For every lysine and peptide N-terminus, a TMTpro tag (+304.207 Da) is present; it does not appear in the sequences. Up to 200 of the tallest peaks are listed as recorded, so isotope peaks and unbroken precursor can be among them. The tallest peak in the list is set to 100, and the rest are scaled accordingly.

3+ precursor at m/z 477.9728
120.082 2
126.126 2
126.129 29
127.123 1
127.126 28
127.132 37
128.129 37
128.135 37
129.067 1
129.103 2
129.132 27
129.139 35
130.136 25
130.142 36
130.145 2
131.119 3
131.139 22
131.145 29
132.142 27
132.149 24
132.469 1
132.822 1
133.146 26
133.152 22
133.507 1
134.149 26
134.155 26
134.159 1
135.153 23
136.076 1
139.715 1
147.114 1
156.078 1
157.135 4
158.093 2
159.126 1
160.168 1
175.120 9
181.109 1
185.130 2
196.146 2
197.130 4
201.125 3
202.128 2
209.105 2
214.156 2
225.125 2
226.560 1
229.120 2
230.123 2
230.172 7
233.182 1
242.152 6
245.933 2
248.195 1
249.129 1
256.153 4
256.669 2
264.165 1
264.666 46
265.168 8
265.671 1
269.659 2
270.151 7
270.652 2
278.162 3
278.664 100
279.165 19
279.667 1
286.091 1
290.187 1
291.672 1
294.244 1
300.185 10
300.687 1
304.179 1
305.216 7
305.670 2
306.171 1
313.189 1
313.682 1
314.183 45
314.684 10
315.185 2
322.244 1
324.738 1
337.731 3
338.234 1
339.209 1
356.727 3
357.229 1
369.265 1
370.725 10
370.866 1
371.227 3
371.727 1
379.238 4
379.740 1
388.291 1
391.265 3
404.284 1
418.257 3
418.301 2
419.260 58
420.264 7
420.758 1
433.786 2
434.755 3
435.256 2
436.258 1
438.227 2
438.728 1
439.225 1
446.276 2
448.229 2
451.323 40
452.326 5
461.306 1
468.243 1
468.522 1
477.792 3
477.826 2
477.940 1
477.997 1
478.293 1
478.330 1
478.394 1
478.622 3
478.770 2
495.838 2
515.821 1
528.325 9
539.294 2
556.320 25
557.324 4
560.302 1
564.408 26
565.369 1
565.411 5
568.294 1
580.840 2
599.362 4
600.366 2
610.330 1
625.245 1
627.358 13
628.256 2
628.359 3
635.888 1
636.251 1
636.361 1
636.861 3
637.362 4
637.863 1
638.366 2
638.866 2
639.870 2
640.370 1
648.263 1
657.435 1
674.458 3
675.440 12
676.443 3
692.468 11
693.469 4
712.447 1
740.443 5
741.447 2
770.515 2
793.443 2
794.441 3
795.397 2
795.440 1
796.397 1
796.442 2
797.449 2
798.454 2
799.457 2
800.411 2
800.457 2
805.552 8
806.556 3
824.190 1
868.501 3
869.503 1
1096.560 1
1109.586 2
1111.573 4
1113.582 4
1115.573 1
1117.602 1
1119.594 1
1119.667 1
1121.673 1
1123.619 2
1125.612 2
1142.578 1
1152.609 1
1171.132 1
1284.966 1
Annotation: 451.323 = y1+ +K | 564.408 = y2+ +I | 692.468 = y3+ +Q | 805.552 = y4+ +L | 419.260 = b1+ +N | 556.320 = b2+ +H | 278.664 = b2++ | 627.358 = b3+ +A | 314.183 = b3++ | 740.443 = b4+ +L | 370.725 = b4++ | 868.501 = b5+ +Q | 434.755 = b5++ | 674.458 = y3-H2O+ | 675.440 = y3-NH3+ | 539.294 = b2-NH3+ | 269.659 = b2-H2O++ | 270.151 = b2-NH3++ | 610.330 = b3-NH3+ | 305.670 = b3-NH3++ | 391.265 = a1+ | 528.325 = a2+ | 599.362 = a3+ | 712.447 = a4+ | 157.135 = int AL-CO | 181.109 = int HA-CO | 185.130 = int AL | 209.105 = int HA | 214.156 = int LQ-CO | 242.152 = int LQ | 313.189 = int ALQ | 305.216 = cleaved tag | 126.126 = reporter | 126.129 = reporter | 127.123 = reporter | 127.126 = reporter | 127.132 = reporter | 128.129 = reporter | 128.135 = reporter | 129.132 = reporter | 129.139 = reporter | 130.136 = reporter | 130.142 = reporter | 130.145 = reporter | 131.139 = reporter | 131.145 = reporter | 132.142 = reporter | 132.149 = reporter | 133.146 = reporter | 133.152 = reporter | 134.149 = reporter | 134.155 = reporter | 134.159 = reporter | 135.153 = reporter | 270.652 = b2-NH3++ isotope | 279.165 = b2++ isotope | 279.667 = b2++ 2nd isotope | 306.171 = b3-NH3++ isotope | 314.684 = b3++ isotope | 315.185 = b3++ 2nd isotope | 371.227 = b4++ isotope | 371.727 = b4++ 2nd isotope | 420.264 = b1+ isotope | 435.256 = b5++ isotope | 452.326 = y1+ isotope | 557.324 = b2+ isotope | 565.411 = y2+ isotope | 600.366 = a3+ isotope | 628.359 = b3+ isotope | 676.443 = y3-NH3+ isotope | 693.469 = y3+ isotope | 741.447 = b4+ isotope | 806.556 = y4+ isotope | 869.503 = b5+ isotope
Sequence: NHALQIK - confident
Modified residues: only the fixed ones | Formula: C52[13C]14H112N14[15N]4O16 | Precursor error: +7.7 ppm | Explained intensity: 79% | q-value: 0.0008 | From protein: GDP-Man:Man(3)GlcNAc(2)-PP-Dol alpha-1,2-mannosyltransferase (Alg11, Q3TZM9) | Observed mass: 1430.897 Da

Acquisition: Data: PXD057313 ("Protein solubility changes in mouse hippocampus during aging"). Organism(s): Mus musculus. Sample conditions: run type: fraction series; material: hippocampus; fraction: 9. Digest: trypsin. Tandem mass spectra were obtained on Orbitrap Exploris 480 by means of HCD fragmentation.